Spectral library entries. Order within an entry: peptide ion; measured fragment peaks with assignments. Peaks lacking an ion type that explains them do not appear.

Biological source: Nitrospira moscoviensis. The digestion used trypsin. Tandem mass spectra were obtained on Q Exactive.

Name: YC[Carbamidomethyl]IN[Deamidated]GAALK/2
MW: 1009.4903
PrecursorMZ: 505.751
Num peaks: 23
84.0810 15 imm(K-NH3)
86.0966 52 imm(L/I)
129.1018 20 y1-H2O
130.0861 9 y1-NH3
133.0427 5 imm(C(cam))
136.0751 100 imm(Y)
147.1121 18 y1
157.1325 6 internal AL-CO
185.1280 4 internal AL
200.1024 3 internal GAA
242.1844 3 y2-H2O
244.0902 6 internal N[Deamidated]GA
260.1952 10 y2
296.1052 6 a2
313.1851 2 internal GAAL
315.1283 14 internal N[Deamidated]GAA
324.0992 12 b2
331.2321 6 y3
402.2693 2 y4
459.2914 10 y5
574.3163 25 y6
687.4000 16 y7
847.4319 7 y8
Match confidence: very high

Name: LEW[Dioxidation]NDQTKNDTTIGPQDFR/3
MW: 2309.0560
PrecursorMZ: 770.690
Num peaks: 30
175.1184 13 y1
215.1379 31 a2
230.0751 5 internal ND
230.1474 3 internal TK
243.1325 20 b2
244.0917 4 internal DQ
322.1856 73 y2
331.6652 11 y5(2+)
341.1459 6 internal PQD
360.1755 6 y6(2+)
398.1666 7 internal GPQD
437.2127 8 y3
448.1451 3 internal W[Dioxidation]ND
461.2021 7 b3
548.2442 4 y4-NH3
565.2730 6 y4
662.3220 33 y5
690.2698 5 b5
701.3364 3 y6-H2O
702.3201 8 y6-NH3
719.3438 100 y6
815.4052 3 y7-NH3
832.4282 30 y7
933.4791 17 y8
1025.9604 4 y17-NH3(2+)
1034.5168 10 y9
1149.5437 5 y10
1263.5925 8 y11
1276.5421 3 b10
1391.6785 4 y12
Match confidence: high